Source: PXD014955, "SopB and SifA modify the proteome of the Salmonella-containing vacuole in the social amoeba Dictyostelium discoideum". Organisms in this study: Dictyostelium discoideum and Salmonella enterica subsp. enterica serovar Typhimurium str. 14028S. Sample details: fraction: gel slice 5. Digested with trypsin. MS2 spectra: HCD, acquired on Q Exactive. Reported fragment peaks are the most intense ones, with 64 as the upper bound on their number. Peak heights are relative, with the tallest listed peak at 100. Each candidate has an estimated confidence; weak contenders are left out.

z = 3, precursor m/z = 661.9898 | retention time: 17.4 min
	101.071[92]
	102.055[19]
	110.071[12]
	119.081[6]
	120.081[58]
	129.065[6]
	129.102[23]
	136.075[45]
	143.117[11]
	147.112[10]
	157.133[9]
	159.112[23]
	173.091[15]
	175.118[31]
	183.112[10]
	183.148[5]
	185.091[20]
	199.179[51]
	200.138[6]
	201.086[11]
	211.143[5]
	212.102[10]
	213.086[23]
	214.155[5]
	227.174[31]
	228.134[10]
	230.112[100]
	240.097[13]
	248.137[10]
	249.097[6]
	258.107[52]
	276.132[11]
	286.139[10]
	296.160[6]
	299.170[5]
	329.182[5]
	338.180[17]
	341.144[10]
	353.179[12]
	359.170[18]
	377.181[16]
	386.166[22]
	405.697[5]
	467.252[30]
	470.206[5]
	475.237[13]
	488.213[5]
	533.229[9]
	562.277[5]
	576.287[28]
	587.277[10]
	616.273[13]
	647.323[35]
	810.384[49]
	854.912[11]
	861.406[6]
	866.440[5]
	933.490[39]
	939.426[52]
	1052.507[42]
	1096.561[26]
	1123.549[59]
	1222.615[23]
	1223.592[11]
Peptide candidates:
  (cam)-AEQFTQVALEYATHYR (prob. 60%)
  AE(cam)QFTQVALEYATHYR (prob. 25%)
Fragment ions (best match): a2 = 230.112, a1 = 101.071, y9 = 1123.549, imm. F = 120.081, y7 = 939.426, b2 = 258.107, y6 = 810.384, imm. Y = 136.075, y8 = 1052.507, y5 = 647.323, y1 = 175.118, y4 = 576.287, y10 = 1222.615, b3 = 386.166, imm. E = 102.055, int(QFT-H2O) = 359.170, y2 = 338.180, int(QFT) = 377.181, int(AT) = 173.091, y3 = 475.237, b5-H2O = 616.273, b2-H2O = 240.097, imm. H = 110.071, int(QF) = 276.132, y14-H2O²⁺ = 854.912, int(QV) = 228.134, int(QF-CO) = 248.137, b4 = 533.229, b7 = 861.406, b1 = 129.065, int(QV-CO) = 200.138, int(QVA) = 299.170, int(TQV) = 329.182, y9²⁺ = 562.277, y6²⁺ = 405.697